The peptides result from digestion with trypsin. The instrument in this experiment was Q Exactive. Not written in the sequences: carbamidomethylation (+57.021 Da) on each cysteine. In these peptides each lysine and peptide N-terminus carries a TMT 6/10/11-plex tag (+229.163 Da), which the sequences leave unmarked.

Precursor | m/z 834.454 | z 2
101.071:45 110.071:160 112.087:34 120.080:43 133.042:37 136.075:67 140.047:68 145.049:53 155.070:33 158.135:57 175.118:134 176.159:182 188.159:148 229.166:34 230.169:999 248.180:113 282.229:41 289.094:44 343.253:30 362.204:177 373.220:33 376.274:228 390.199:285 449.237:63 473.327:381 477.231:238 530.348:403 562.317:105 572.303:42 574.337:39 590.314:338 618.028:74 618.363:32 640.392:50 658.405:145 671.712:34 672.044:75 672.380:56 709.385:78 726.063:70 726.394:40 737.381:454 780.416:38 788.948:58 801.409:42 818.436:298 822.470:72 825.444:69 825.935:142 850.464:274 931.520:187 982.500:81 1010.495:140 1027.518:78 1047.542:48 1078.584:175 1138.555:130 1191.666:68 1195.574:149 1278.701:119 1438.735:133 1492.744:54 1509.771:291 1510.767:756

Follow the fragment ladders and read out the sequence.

The precursor has m/z 834.454 and charge 2+, which gives a neutral mass of 1666.893 Da.

Here is the y series, read from the C-terminus and starting from water plus a proton (19.018):
y1 376.274: +357.256 = K(+229.16)
y2 473.327: +97.053 = P
y3 530.348: +57.021 = G
y4 658.405: +128.057 = Q
y5 818.436: +160.031 = C(+57.02)
y6 931.520: +113.084 = L/I
y7 1078.584: +147.064 = F
y8 1191.666: +113.082 = L/I
y9 1278.701: +87.035 = S
Subtracting the last y ion from MH+: 389.20 = C(+57.02) with the terminal +229.16

Starting from a proton (1.007), the b series reads from the N-terminus:
b1 390.199: +389.192 = C(+57.02) with the terminal +229.16
b2 477.231: +87.032 = S
b3 590.314: +113.083 = L/I
b4 737.381: +147.067 = F
b5 850.464: +113.083 = L/I
b6 1010.495: +160.031 = C(+57.02)
b7 1138.555: +128.060 = Q
b8 1195.574: +57.019 = G
Delta mass, final b ion to full peptide (MH+ minus water): 454.32 = a gap, perhaps K(+229.16) + P

Match: CSLFLCQGPK, calculated mass 1666.894 Da. Telling L from I takes more than these masses.

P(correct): 0.99
Peak labels: 230.169 [tag ion]; 737.381 [b(4)]; 530.348 [y(3)]; 473.327 [y(2)]; 590.314 [b(3)]; 818.436 [y(5)]; 390.199 [b(1)]; 850.464 [b(5)]; 477.231 [b(2)]; 376.274 [y(1)]; 931.520 [y(6)]; 362.204 [a(1)]; 1078.584 [y(7)]; 1195.574 [b(8)]; 658.405 [y(4)]; 825.935 [prec-NH3^2]; 1010.495 [b(6)]; 1138.555 [b(7)]; 1278.701 [y(9)]; 562.317 [a(3)]; 982.500 [a(6)]; 709.385 [a(4)]; 822.470 [a(5)]; 825.444 [prec-H2O^2]; 1191.666 [y(8)]; 449.237 [a(2)]; 640.392 [y(4)-H2O]; 101.071 [Q immonium]; 289.094 [int CQ]; 120.080 [F immonium]; 801.409 [y(5)-NH3]; 572.303 [b(3)-H2O]; 133.042 [C(cam) immonium]